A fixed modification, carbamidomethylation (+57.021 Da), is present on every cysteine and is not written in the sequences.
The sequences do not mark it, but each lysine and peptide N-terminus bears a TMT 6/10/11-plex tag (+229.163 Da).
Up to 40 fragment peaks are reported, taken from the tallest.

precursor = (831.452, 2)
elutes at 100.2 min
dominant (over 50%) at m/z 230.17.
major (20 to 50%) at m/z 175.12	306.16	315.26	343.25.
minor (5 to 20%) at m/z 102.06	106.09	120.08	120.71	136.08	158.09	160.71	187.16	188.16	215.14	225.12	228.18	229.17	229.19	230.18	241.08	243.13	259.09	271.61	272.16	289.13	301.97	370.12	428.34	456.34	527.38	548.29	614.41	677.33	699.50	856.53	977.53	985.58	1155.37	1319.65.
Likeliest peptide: ILASLEEELEMR (0.99)
Mods: only the fixed ones; Elemental formula: C69[13C]4H125N16[15N]O24S; Monoisotopic mass: 1660.8909 Da; Matched intensity: 72%; Cleavages seen: 9 of 11; Protein match: EG:BACR25B3.9 protein (Klp3A, Q9XZ29)
Ion assignments:
175.12  y1
306.16  y2
548.29  y4
677.33  y5
1319.65  y11
343.25  b1
456.34  b2
527.38  b3
614.41  b4
856.53  b6
985.58  b7
158.09  y1-17
289.13  y2-17
315.26  a1
428.34  a2
215.14  internal LE-28
225.12  internal LE-18
241.08  internal EE-18
243.13  internal LE
259.09  internal EE
272.16  internal LAS
102.06  imm(E)
230.17  intact tag

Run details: Organism: Drosophila melanogaster. The digest was prepared with trypsin. Note that fragmentation was by HCD.